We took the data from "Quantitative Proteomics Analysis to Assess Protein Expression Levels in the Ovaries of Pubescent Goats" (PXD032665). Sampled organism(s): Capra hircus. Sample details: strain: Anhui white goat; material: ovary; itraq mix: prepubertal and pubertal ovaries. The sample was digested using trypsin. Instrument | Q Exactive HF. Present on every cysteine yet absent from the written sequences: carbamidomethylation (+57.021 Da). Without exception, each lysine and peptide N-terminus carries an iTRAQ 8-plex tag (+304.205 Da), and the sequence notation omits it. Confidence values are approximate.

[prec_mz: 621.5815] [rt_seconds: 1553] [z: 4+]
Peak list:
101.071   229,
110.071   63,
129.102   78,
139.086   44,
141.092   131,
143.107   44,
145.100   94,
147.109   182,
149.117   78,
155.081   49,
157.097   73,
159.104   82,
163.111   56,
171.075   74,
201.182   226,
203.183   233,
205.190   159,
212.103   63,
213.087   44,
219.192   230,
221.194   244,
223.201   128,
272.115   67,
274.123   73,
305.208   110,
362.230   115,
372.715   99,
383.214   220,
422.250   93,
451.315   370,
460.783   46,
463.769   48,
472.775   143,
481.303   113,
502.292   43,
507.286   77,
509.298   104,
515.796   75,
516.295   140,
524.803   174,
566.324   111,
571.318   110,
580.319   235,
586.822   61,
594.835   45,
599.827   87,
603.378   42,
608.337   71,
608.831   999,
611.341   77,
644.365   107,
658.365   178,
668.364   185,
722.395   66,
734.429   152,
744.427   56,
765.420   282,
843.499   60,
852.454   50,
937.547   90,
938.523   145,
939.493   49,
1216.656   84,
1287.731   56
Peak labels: b9^2 608.831, y1 451.315, y4 765.420, b8^2 580.319, imm(Q) 101.071, y4^2 383.214, y3 668.364, b10^2 658.365, b6^2 472.775, b7^2 516.295, b8-H2O^2 571.318, b4^2 372.715, b5^2 422.250, b9-H2O^2 599.827, b9 1216.656, internal-GV-CO 129.102, b7-H2O^2 507.286, y2 611.341, internal-GV 157.097, b11^2 722.395, b5 843.499, b4 744.427, y5 852.454, internal-GP 155.081, y6 939.493, b6-H2O^2 463.769
Candidate peptides:
* RGPEVTSQGVQTSSPGCK (0.99)
Calculated mass: 2482.3059 Da; Matched intensity: 51%; Backbone bonds with an ion: 14 of 17; Measured neutral mass: 2482.297 Da; Order taken from the database: R1-E4